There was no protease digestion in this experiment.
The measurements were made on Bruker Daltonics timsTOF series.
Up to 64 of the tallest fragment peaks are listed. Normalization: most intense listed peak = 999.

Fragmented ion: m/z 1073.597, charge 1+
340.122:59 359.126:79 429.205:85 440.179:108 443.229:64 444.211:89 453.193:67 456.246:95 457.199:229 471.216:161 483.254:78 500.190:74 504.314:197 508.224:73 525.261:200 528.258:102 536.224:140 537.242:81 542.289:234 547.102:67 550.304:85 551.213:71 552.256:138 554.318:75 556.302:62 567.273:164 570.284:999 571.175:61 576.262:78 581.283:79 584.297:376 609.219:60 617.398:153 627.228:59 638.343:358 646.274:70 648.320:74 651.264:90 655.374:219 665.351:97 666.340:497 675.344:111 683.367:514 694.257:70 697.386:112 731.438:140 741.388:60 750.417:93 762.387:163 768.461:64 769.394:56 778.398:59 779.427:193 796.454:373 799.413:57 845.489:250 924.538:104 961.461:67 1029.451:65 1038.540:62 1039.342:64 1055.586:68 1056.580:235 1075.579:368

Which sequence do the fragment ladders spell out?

Precursor: m/z 1073.597; charge: 1+; neutral mass: 1072.590 Da.

y ions, from the C-terminus, starting at water plus a proton (19.018):
y? 504.314: +485.296 = an unresolved gap
y? 617.398: +113.084 = L/I
y? 731.438: +114.040 = N
y? 845.489: +114.051 = N
The last y ion falls 228.11 short of MH+, which corresponds to a gap (could be D + L/I, or E + V, or M + P, in either order)

b series | from N-terminus | start H+ (1.007):
b? 457.199: +456.192 = an unresolved gap
b? 570.284: +113.085 = L/I
b? 683.367: +113.083 = L/I
b? 796.454: +113.087 = L/I
b? 924.538: +128.084 = K
Gap between the last b ion and the whole peptide (MH+, less water): 131.05 = M

Reading, N- to C-terminus: [gap 228.11]NNLLLKM (unresolved stretches are given as masses). Read L as L or I.

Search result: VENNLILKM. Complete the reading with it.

VE weighs 228.111, for the gap of 228.11.
Calculated mass 1072.595 Da; observed 1072.590 Da.

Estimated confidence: 99%
Interpreted peaks:
mz,ion
429.205,a4+
440.179,b4-NH3+
457.199,b4+
471.216,internal ENNL
504.314,y4+
542.289,a5+
570.284,b5+
617.398,y5+
655.374,a6+
665.351,b6-H2O+
666.340,b6-NH3+
683.367,b6+
731.438,y6+
768.461,a7+
779.427,b7-NH3+
796.454,b7+
845.489,y7+
924.538,b8+
1055.586,parent-H2O+
1056.580,parent-NH3+